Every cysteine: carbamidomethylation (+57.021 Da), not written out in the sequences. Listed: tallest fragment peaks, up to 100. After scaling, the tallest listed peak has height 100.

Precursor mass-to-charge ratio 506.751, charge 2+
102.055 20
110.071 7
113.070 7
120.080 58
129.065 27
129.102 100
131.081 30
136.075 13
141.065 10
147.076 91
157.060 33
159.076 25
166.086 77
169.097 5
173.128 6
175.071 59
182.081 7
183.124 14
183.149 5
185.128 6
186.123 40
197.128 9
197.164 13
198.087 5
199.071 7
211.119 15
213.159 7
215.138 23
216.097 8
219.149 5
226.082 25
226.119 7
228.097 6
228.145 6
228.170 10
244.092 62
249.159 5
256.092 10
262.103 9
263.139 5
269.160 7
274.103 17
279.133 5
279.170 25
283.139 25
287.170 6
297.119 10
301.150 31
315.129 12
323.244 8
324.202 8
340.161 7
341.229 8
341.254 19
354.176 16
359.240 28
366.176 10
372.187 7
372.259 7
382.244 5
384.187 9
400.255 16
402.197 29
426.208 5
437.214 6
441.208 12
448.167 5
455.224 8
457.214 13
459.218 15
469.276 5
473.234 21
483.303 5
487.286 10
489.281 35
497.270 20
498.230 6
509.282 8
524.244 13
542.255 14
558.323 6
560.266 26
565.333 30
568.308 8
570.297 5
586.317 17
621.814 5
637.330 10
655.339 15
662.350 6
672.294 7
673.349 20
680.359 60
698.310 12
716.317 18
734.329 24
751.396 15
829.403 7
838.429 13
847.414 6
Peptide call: SSSADGKTLF (almost certain, 99%)
Modifications: none; Molecular formula: C43H69N11O17; Calculated mass: 1011.4873 Da; Intensity explained: 43%; Species: Caenorhabditis elegans
Fragment ions: 120.080 is imm F, 147.076 is a2, 157.060 is b2-H2O, 166.086 is y1, 175.071 is b2, 244.092 is b3-H2O, 256.092 is internal SAD-H2O, 262.103 is b3, 269.160 is internal GKT-H2O, 274.103 is internal SAD, 279.170 is y2, 287.170 is internal GKT, 301.150 is internal DGK, 315.129 is b4-H2O, 372.187 is internal ADGK, 400.255 is internal GKTL, 402.197 is internal DGKT, 448.167 is b5, 565.333 is y5, 662.350 is y6-H2O, 680.359 is y6, 716.317 is b8-H2O, 734.329 is b8, 751.396 is y7, 829.403 is b9-H2O, 838.429 is y8, 847.414 is b9

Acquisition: The sample under study is from Caenorhabditis elegans. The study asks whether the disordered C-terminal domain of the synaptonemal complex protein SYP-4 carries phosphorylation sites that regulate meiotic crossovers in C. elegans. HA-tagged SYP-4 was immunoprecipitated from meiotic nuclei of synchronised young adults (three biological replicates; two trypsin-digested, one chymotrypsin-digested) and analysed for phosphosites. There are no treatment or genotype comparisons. Sample details: strain: syp-4::ha(ie29); gfp::cosa-1(meIs8); genotype: HA-tagged SYP-4, GFP-tagged COSA-1; material: meiotic nuclei from germline; time: young adult (48 hours after L1); medium: peptone-enriched nematode growth medium with E. coli OP50; treatment: bait: anti-HA antibody (SYP-4::HA); extract: anti-HA immunoprecipitation, in-gel digestion. Peptides were produced with chymotrypsin as the protease.